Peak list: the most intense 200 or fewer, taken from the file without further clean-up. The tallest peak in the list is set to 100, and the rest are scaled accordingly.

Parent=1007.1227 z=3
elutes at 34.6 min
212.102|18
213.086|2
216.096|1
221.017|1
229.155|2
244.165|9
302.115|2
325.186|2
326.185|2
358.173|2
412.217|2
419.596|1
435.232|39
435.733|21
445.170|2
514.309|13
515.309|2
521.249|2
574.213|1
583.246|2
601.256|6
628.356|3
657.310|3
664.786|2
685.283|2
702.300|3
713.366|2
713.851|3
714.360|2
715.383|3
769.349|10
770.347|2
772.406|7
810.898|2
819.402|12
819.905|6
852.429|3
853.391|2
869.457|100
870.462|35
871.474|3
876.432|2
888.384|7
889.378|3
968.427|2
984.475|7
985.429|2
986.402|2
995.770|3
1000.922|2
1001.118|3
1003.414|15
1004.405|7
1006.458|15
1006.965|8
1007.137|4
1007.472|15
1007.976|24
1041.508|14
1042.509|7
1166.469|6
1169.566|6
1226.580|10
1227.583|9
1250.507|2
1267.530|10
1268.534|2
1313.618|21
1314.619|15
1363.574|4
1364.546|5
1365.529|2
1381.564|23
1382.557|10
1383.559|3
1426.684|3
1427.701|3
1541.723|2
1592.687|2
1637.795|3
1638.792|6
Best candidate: KNDQDTWDYTNPNLSGQGDPGSNPNKR selected as M+1 - probable
Modified residues: none | Chemical formula: C125H188N40O48 | Calculated monoisotopic mass: 3017.3500 Da | Bonds covered: 19 of 26 | Precursor neutral mass: 3018.346 Da (M+1 peak) | Stretches of unproven order: K1-D3, Q4-D5, P12-N13, P24-R27
Peak identities: internal-NP (212.10) | internal-DP (213.09) | internal-TN (216.10) | internal-WD (302.12) | internal-PNL (325.19) | b3 (358.17) | internal-PNLS (412.22) | y8^2+ (435.23) | y8^2+ isotope (435.73) | y4 (514.31) | y4 isotope (515.31) | y10^2+ (521.25) | b5-H2O (583.25) | b5 (601.26) | y5 (628.36) | y13^2+ (657.31) | b6-NH3 (685.28) | b6 (702.30) | y14^2+ (713.85) | y6 (715.38) | y7 (772.41) | y16-NH3^2+ (810.90) | y16^2+ (819.40) | y16^2+ isotope (819.91) | y8-NH3 (852.43) | b14^2+ (853.39) | y8 (869.46) | y8 isotope (870.46) | y8 2nd isotope (871.47) | y17^2+ (876.43) | b7 (888.38) | y9 (984.48) | b8-NH3 (986.40) | prec-NH3^3+ (1001.12) | b8 (1003.41) | y10 (1041.51) | y10 isotope (1042.51) | b9 (1166.47) | y11 (1169.57) | y12 (1226.58) | y12 isotope (1227.58) | b10-NH3 (1250.51) | b10 (1267.53) | b10 isotope (1268.53) | y13 (1313.62) | y13 isotope (1314.62) | b11-H2O (1363.57) | b11-NH3 (1364.55) | b11 (1381.56) | b11 isotope (1382.56) | b11 2nd isotope (1383.56) | y14 (1426.68) | b13 (1592.69) | y16 (1637.80) | y16 isotope (1638.79)

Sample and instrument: Sampled organism(s): Homo sapiens. Conditions of this sample: clinical group: rheumatoid arthritis; material: CD4+ T cells; method: LC-MS/MS Q Exactive. The data were collected using HCD fragmentation.